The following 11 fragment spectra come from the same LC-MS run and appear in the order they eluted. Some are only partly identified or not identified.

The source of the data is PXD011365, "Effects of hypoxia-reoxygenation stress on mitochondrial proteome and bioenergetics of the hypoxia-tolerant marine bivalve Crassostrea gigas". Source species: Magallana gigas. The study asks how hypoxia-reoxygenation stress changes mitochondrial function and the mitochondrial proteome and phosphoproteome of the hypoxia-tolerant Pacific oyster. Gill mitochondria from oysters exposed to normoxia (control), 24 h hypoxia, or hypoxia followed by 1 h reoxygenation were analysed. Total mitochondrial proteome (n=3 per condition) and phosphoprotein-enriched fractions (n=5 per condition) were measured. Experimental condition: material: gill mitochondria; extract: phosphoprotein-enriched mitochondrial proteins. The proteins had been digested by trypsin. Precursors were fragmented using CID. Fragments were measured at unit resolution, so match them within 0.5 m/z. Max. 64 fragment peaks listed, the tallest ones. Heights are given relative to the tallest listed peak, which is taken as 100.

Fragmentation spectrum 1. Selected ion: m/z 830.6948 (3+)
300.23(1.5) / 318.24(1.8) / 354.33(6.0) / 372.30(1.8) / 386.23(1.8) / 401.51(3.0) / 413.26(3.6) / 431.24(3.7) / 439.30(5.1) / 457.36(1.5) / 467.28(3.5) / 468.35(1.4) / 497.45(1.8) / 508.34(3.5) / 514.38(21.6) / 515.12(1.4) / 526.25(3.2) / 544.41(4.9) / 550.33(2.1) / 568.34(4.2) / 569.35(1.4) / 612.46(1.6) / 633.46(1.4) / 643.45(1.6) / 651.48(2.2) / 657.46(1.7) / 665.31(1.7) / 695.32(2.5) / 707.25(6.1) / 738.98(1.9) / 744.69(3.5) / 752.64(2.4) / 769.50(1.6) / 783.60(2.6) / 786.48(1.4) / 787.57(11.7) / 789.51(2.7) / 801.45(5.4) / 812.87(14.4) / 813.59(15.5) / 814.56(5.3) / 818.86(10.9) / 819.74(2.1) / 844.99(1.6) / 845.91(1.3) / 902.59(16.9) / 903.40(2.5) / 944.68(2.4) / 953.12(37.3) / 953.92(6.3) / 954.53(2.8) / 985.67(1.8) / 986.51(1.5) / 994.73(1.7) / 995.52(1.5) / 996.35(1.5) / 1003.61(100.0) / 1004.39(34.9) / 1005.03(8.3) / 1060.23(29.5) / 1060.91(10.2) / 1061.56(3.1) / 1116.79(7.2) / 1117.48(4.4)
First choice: EEIITTDDEDTSNNN(deam)SVSGSHPK
Chance of being right: 55%
Could also be: EEIITTDDEDTSNN(deam)NSVSGSHPK (confidence 20%); EEIITTDDEDTSN(deam)NNSVSGSHPK (confidence 10%)
These differ only in where the modification sits.
Neutral mass: 2489.063 Da
Assignments (first sequence): y10++ 514.38, y15++ 787.57, y17++ 902.59, y18++ 953.12, y19++ 1003.61, y20++ 1060.23, y21++ 1116.79, b14++ 789.51, y5-NH3 508.34, b4-H2O 467.28, b5-H2O 568.34, b5-H2O isotope 569.35

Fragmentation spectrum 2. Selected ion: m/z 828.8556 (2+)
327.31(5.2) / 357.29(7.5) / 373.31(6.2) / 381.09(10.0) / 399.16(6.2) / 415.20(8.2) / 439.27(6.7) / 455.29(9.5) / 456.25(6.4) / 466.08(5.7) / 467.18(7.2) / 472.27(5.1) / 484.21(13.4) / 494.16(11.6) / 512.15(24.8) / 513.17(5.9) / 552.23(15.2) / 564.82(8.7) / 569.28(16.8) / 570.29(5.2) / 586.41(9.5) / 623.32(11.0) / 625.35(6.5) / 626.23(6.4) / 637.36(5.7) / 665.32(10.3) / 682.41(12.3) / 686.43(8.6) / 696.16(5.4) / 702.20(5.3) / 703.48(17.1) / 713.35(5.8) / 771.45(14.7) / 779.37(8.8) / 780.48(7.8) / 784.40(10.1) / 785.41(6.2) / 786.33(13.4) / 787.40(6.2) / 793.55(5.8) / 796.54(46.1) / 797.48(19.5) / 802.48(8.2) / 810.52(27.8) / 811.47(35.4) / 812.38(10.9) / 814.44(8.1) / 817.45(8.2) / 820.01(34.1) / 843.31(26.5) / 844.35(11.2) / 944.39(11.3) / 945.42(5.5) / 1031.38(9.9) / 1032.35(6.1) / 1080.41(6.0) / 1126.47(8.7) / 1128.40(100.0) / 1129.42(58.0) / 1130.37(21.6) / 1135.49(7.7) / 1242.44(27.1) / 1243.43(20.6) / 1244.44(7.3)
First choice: N(deam)GIENPSTGYEM(ox)EAK
Chance of being right: 95%
Modified residues: deamidation on N1 and oxidation on M12
Elemental formula: C68H105N17O29S
Theoretical neutral mass: 1655.6985 Da
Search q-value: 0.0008
Neutral mass: 1655.697 Da
Assignments: y4 494.16, y5 623.32, y6 786.33, y7 843.31, y8 944.39, y9 1031.38, y10 1128.40, y10++ 564.82, y11 1242.44, y12++ 686.43, y14++ 771.45, b4 415.20, b6 626.23, b7 713.35, b8 814.44, b5-NH3 512.15, b7-NH3 696.16, a11 1135.49, precursor-H2O++ 820.01, b5-NH3 isotope 513.17, y6 isotope 787.40, y7 isotope 844.35, y8 isotope 945.42, y9 isotope 1032.35, y10 isotope 1129.42, y11 isotope 1243.43

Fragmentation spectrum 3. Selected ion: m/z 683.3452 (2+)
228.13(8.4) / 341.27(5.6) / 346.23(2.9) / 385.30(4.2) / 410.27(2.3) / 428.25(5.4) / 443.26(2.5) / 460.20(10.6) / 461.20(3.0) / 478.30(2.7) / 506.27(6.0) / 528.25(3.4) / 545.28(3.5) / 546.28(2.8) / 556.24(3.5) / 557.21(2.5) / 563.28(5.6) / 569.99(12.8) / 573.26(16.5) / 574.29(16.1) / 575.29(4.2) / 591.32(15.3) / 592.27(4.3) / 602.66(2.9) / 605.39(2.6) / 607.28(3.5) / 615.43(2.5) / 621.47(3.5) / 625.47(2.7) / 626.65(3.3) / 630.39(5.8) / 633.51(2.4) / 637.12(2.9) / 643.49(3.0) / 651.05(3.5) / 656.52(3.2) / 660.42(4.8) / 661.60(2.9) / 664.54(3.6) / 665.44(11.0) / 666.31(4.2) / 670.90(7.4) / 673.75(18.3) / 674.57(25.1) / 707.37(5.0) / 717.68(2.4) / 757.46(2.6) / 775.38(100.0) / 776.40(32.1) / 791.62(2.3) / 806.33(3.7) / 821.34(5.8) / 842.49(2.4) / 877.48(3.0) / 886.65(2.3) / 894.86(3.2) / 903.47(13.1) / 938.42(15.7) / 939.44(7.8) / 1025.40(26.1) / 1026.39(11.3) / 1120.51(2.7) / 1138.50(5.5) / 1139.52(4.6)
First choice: LNISYPATGC(pam)QK
Chance of being right: 70%
Neutral mass: 1364.676 Da
Assignments: y4 506.27, y5 607.28, y7 775.38, y8 938.42, y9 1025.40, y10 1138.50, y10++ 569.99, b2 228.13, b3 341.27, b4 428.25, b5 591.32, y7-H2O 757.46, y10-H2O 1120.51, b4-H2O 410.27, b5-H2O 573.26, b8-H2O 842.49, a5 563.28, precursor-H2O++ 674.57, b5 isotope 592.27, y7 isotope 776.40, y8 isotope 939.44, y9 isotope 1026.39, y10 isotope 1139.52

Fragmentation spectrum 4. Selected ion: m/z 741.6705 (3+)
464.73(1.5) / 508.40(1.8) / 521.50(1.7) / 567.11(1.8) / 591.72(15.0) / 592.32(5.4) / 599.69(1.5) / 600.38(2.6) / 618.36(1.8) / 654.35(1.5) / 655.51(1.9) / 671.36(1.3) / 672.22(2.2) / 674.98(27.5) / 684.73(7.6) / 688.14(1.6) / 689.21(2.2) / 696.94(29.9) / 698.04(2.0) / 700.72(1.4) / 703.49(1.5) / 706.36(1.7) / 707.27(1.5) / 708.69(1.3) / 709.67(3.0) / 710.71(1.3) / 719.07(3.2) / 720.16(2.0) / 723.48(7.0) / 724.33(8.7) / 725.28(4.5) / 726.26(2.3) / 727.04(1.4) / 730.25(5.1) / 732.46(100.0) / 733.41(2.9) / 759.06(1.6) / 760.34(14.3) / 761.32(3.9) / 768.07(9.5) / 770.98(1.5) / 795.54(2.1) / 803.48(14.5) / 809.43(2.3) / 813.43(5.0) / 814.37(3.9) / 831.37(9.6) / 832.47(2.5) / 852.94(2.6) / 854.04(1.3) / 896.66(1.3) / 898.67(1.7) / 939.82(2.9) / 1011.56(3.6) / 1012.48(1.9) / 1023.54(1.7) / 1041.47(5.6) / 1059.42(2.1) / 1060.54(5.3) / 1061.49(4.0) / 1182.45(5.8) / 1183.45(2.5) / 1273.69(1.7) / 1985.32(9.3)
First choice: NTESSVAAAPLPEGYNDGC(pam)TR
Chance of being right: 35%
Neutral mass: 2221.990 Da
Assignments: y10 1182.45, y10++ 591.72, y12++ 696.94, y13++ 732.46, y14++ 768.07, y15++ 803.48, y16++ 852.94, y18++ 939.82, b7 689.21, b8 760.34, b9 831.37, b11 1041.47, y13-H2O++ 723.48, b6-H2O 600.38, b7-NH3 672.22, b9-H2O 813.43, b8 isotope 761.32, b9 isotope 832.47, y10 isotope 1183.45

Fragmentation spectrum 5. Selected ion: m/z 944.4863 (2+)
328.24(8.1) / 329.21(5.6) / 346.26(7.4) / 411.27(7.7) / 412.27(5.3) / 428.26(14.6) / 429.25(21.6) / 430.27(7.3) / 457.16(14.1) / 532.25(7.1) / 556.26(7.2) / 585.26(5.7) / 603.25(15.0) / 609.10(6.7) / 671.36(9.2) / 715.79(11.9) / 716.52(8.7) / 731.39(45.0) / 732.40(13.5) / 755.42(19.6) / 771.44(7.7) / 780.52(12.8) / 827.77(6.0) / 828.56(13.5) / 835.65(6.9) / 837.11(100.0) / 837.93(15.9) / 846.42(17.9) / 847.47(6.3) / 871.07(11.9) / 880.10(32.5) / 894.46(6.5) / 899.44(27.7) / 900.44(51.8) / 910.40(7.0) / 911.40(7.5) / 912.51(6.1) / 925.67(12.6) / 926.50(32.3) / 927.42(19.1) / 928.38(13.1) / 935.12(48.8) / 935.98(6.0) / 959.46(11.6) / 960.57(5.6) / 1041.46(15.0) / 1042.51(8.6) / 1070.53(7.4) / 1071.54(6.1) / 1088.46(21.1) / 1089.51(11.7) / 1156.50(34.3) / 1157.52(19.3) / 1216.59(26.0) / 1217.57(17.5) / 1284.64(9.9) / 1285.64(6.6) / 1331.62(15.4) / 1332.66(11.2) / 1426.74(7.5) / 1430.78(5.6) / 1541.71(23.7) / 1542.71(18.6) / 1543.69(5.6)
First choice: VDIEVDKEIDKAADQAK via the M+1 peak
Chance of being right: 99%
Modified residues: none
Elemental formula: C80H135N21O31
Theoretical neutral mass: 1885.9633 Da
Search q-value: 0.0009
Neutral mass: 1886.958 Da (M+1 peak)
Assignments: y3 346.26, y5 532.25, y6 603.25, y7 731.39, y8 846.42, y9 959.46, y10 1088.46, y11 1216.59, y12 1331.62, y13 1430.78, y13++ 715.79, y14++ 780.52, y15++ 837.11, y16++ 894.46, b3 328.24, b4 457.16, b5 556.26, b6 671.36, b9 1041.46, b10 1156.50, b11 1284.64, b13 1426.74, b14 1541.71, b16++ 871.07, y6-H2O 585.26, y10-H2O 1070.53, b8-H2O 910.40, b8-NH3 911.40, a4 429.25, a8 900.44, precursor-H2O++ 935.12, y7 isotope 732.40, y8 isotope 847.47, y9 isotope 960.57, b9 isotope 1042.51, y10 isotope 1089.51, b10 isotope 1157.52, y11 isotope 1217.57, b11 isotope 1285.64, y12 isotope 1332.66

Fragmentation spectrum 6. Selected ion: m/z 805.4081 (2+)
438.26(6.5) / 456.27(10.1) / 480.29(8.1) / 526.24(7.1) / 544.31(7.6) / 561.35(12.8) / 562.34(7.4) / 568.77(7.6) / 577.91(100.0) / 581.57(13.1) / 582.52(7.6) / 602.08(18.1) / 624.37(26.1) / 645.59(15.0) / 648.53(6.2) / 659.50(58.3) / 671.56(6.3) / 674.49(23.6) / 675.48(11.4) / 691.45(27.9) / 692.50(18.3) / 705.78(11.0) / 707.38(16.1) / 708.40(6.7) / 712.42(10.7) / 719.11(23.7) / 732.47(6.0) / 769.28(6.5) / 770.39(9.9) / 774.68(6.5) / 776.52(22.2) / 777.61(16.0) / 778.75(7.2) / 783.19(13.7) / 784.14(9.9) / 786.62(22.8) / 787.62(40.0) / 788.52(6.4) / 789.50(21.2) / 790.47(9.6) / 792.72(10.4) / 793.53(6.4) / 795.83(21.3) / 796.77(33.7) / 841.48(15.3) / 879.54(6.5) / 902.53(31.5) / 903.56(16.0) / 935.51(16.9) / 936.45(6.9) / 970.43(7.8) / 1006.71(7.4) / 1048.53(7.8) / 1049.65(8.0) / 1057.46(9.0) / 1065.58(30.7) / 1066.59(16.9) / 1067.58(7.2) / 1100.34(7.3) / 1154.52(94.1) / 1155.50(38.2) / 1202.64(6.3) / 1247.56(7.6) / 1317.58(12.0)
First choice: TAFSHYLDITSTPR via the M+1 peak
Chance of being right: 99%
Modified residues: none
Elemental formula: C72H109N19O23
Theoretical neutral mass: 1607.7944 Da
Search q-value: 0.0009
Neutral mass: 1608.802 Da (M+1 peak)
Assignments: y5 561.35, y6 674.49, y7 789.50, y8 902.53, y9 1065.58, y10 1202.64, y10++ 602.08, y11++ 645.59, y12++ 719.11, b6 707.38, b8 935.51, b9 1048.53, b5-H2O 526.24, precursor-H2O++ 795.83, precursor-NH3++ 796.77, y6 isotope 675.48, b6 isotope 708.40, y7 isotope 790.47, y8 isotope 903.56, b8 isotope 936.45, y9 isotope 1066.59

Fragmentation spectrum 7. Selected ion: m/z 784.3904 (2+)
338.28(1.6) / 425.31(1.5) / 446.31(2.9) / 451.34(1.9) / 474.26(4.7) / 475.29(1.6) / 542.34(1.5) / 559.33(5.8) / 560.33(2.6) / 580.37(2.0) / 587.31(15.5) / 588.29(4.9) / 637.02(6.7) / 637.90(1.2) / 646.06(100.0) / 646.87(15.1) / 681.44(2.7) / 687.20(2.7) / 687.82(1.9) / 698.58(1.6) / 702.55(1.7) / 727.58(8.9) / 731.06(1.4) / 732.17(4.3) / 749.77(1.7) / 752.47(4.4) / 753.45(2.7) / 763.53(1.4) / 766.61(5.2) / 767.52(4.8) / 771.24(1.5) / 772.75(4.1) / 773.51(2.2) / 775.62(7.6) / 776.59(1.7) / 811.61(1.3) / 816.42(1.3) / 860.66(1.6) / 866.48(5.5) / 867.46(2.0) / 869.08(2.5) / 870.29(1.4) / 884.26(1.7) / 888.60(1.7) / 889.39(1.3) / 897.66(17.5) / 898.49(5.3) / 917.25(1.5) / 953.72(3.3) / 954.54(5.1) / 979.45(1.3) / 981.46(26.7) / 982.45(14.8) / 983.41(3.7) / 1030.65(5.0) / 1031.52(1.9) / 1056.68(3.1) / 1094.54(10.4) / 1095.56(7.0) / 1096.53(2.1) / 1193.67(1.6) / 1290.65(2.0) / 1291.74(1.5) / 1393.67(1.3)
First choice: GGYPVLN(deam)NATEIYR
Chance of being right: 85%
Could also be: GGYPVLNN(deam)ATEIYR (confidence 10%)
These differ only in where the modification sits.
Modified residues: deamidation on N7
Elemental formula: C70H106N18O23
Theoretical neutral mass: 1566.7678 Da
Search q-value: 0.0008
Neutral mass: 1566.766 Da
Assignments (first sequence): y4 580.37, y5 681.44, y6 752.47, y7 866.48, y8 981.46, y9 1094.54, y11 1290.65, y11++ 646.06, y12++ 727.58, b5 474.26, b6 587.31, b8 816.42, b13 1393.67, a5 446.31, a6 559.33, precursor-H2O++ 775.62, b5 isotope 475.29, b6 isotope 588.29, y6 isotope 753.45, y7 isotope 867.46, y8 isotope 982.45, y9 isotope 1095.56, y11 isotope 1291.74

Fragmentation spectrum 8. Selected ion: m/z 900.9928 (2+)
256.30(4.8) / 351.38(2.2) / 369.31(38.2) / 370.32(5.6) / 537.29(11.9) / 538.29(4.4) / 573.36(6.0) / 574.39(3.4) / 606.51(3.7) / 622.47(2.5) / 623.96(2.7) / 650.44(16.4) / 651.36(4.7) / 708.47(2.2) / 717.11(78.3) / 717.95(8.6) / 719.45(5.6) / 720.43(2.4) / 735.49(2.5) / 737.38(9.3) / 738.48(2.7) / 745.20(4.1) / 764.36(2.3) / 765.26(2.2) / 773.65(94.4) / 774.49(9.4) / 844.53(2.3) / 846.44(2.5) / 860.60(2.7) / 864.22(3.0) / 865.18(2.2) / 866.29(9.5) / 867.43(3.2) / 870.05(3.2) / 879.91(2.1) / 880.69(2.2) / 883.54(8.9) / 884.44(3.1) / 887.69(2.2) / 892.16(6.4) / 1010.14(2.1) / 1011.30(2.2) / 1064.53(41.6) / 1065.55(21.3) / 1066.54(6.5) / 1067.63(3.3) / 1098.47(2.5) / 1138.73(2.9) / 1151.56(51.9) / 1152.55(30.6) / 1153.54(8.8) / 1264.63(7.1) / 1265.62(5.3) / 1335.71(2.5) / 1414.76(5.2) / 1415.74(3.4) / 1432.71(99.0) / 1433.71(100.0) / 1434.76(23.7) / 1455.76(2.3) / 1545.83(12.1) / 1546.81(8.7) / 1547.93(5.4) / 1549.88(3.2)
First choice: (cam)-VVLPALSPTMETGTISK
Chance of being right: 75%
Neutral mass: 1799.971 Da
Assignments: y7 735.49, y8 866.29, y10 1064.53, y11 1151.56, y12 1264.63, y14 1432.71, y14++ 717.11, y15 1545.83, y15++ 773.65, b2 256.30, b3 369.31, b5 537.29, b6 650.44, b7 737.38, b10 1066.54, y14-H2O 1414.76, b7-H2O 719.45, b15-H2O 1549.88, a6 622.47, precursor-H2O++ 892.16, b3 isotope 370.32, b5 isotope 538.29, b6 isotope 651.36, b7 isotope 738.48, y8 isotope 867.43, y10 isotope 1065.55, b10 isotope 1067.63, y11 isotope 1152.55, y12 isotope 1265.62, y14 isotope 1433.71, y15 isotope 1546.81

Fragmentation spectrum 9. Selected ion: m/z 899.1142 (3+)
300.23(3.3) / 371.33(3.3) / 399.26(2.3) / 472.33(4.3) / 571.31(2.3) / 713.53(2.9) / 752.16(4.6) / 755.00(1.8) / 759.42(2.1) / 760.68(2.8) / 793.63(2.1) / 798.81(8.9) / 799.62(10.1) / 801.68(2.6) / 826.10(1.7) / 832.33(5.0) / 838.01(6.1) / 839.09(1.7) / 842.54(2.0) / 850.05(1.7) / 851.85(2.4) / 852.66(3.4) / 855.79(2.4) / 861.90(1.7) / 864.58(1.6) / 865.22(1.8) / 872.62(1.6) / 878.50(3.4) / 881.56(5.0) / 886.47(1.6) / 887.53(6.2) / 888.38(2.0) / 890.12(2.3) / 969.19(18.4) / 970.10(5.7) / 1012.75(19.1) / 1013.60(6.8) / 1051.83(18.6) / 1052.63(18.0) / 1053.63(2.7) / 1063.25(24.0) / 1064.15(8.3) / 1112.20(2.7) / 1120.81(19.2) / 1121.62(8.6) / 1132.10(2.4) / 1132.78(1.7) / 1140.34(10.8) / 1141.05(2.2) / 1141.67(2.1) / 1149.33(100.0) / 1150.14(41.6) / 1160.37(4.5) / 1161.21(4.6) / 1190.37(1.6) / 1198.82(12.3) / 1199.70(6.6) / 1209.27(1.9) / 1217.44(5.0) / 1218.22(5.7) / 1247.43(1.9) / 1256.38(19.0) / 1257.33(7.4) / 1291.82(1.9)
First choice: LADVGDTSFSTVSEVAC(pam)GGDLKPSIR
Chance of being right: 45%
Neutral mass: 2694.321 Da
Assignments: y4 472.33, y6 713.53, y14++ 752.16, y15++ 801.68, y16++ 851.85, y18++ 969.19, y19++ 1012.75, y20++ 1063.25, y21++ 1120.81, y22++ 1149.33, y23++ 1198.82, y23+++ 799.62, y24++ 1256.38, b3 300.23, b4 399.26, b6 571.31, b8 759.42, b23++ 1161.21, y22-H2O++ 1140.34

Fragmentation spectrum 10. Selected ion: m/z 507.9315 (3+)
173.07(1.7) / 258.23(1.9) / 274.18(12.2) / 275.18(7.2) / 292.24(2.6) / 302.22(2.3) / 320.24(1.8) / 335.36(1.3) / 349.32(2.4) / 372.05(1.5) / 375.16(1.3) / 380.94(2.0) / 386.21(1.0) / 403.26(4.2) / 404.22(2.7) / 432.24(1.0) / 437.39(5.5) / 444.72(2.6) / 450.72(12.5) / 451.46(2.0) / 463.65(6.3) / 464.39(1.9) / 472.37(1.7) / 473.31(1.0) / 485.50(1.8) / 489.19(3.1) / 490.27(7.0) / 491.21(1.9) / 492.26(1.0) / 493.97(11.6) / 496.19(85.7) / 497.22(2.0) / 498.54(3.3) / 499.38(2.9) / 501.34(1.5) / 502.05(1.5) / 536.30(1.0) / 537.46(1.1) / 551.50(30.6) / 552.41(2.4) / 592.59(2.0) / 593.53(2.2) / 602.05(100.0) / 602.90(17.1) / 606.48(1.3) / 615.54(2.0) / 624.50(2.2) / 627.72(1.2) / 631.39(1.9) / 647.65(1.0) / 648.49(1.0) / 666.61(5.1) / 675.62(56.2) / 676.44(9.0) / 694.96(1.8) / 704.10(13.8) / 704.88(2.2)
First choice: N(deam)GFTDLLEKVEQK
Chance of being right: 98%
Modified residues: deamidation on N1
Elemental formula: C67H108N16O24
Theoretical neutral mass: 1520.7722 Da
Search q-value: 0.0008
Neutral mass: 1520.773 Da
Assignments: y8++ 493.97, y9++ 551.50, y10++ 602.05, y11++ 675.62, y11+++ 450.72, y12++ 704.10, b11++ 624.50

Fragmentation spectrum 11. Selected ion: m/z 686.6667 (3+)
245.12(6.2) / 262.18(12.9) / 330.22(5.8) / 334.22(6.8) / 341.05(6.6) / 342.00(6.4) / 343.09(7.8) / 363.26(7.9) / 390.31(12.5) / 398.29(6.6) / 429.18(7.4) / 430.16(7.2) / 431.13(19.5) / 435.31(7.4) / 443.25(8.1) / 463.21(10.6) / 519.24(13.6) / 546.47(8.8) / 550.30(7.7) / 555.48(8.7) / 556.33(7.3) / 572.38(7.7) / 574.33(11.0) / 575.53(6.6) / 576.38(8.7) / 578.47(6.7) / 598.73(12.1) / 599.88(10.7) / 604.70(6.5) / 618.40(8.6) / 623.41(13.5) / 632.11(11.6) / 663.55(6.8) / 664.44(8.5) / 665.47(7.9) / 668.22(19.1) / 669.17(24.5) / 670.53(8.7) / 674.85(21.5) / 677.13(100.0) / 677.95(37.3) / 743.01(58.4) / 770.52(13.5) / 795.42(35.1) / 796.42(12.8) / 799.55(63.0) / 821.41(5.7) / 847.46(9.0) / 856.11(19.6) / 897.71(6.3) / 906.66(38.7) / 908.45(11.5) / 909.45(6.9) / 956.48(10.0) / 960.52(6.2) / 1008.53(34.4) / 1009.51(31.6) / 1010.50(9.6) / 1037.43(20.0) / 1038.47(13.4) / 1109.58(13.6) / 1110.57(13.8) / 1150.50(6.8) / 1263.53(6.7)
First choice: DMTLLN(deam)SMDKILYESQR
Chance of being right: 90%
Modified residues: deamidation on N6
Elemental formula: C87H144N22O31S2
Theoretical neutral mass: 2056.9809 Da
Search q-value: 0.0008
Neutral mass: 2056.978 Da
Assignments: y3 390.31, y4 519.24, y6 795.42, y6++ 398.29, y7 908.45, y12++ 743.01, y13++ 799.55, y14++ 856.11, y15++ 906.66, b5 574.33, b10 1150.50, b11 1263.53, b13++ 770.52, y5-H2O 664.44, y15-H2O++ 897.71, b3-H2O 330.22, b4-H2O 443.25, b11-H2O++ 623.41, y6 isotope 796.42, y7 isotope 909.45